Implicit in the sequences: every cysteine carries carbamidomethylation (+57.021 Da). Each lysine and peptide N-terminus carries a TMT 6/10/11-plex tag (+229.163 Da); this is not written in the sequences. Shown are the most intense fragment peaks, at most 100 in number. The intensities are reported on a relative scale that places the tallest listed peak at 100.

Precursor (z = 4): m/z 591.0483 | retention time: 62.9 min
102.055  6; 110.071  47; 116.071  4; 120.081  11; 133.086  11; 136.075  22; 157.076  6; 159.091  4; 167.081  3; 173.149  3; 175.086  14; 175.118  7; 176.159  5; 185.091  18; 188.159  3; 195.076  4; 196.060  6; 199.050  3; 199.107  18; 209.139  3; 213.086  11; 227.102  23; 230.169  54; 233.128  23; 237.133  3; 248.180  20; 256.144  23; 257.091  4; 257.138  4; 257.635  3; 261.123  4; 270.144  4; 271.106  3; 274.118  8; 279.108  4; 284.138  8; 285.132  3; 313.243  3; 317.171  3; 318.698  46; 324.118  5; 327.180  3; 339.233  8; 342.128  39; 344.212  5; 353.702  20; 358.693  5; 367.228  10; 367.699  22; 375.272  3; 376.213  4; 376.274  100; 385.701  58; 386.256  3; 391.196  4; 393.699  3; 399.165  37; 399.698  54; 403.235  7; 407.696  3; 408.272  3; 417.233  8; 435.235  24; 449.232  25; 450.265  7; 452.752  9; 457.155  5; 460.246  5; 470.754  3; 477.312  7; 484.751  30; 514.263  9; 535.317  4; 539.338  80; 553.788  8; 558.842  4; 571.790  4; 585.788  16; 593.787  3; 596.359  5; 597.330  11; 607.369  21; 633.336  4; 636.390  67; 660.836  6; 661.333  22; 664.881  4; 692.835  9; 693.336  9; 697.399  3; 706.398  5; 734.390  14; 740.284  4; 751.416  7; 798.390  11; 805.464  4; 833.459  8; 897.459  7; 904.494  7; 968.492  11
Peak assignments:
ion	m/z
y1 +K	376.274
y2 +Y	539.338
y3 +P	636.390
y3(2+)	318.698
y4 +D	751.416
y4(2+)	376.213
b1 +H	367.228
b2 +M[+15.9949]	514.263
b2(2+)	257.635
b3 +F	661.333
b4 +H	798.390
b4(2+)	399.698
b5 +V	897.459
b5(2+)	449.232
b6 +A	968.492
b6(2+)	484.751
b7(2+) +W[+15.9949]	585.788
b9(2+) +VD	692.835
y4-17	734.390
y4-17(2+)	367.699
b2-64	450.265
b3-64	597.330
b5-64	833.459
b6-64	904.494
a1	339.233
a3	633.336
int DP-28	185.091
int PE-28	199.107
int HV-28	209.139
int DP	213.086
int PE	227.102
int PY-28	233.128
int HV	237.133
int FH-28	257.138
int PY	261.123
int AW[+15.9949]	274.118
int FH	285.132
int DPE-18	324.118
int DPE	342.128
int DPED	457.155
immonium E	102.055
immonium H	110.071
immonium F	120.081
immonium Y	136.075
immonium W	159.091
tag ion	230.169
b9(2+) iso1	693.336
Proposed sequence: HM[+15.9949]FHVAW[+15.9949]VDPEDPYK
Certainty: strong
Alternative assignments: nothing close
PTMs: oxidation on M2 and oxidation on W7 | Chemical formula: C104[13C]8H159N23[15N]2O29S | Precursor error: -1.0 ppm | Cleavages seen: 12 of 14 | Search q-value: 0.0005 | Source protein: Acetyl-CoA carboxylase 1 (Acaca, Q5SWU9) | Location: 1731-1745 | Neutral mass: 2360.164 Da | Order not fixed by the main ion series: V8-D9, P10-E11

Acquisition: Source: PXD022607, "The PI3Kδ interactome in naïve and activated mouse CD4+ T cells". organism=Mus musculus. Sample conditions: material: CD4+ T cell blasts; extract: streptavidin affinity purification; mixed: p110δ-AviTag vs control pull-down, unstimulated vs TCR-stimulated. The digest was prepared with trypsin. How were the spectra acquired? On Q Exactive Plus, using HCD.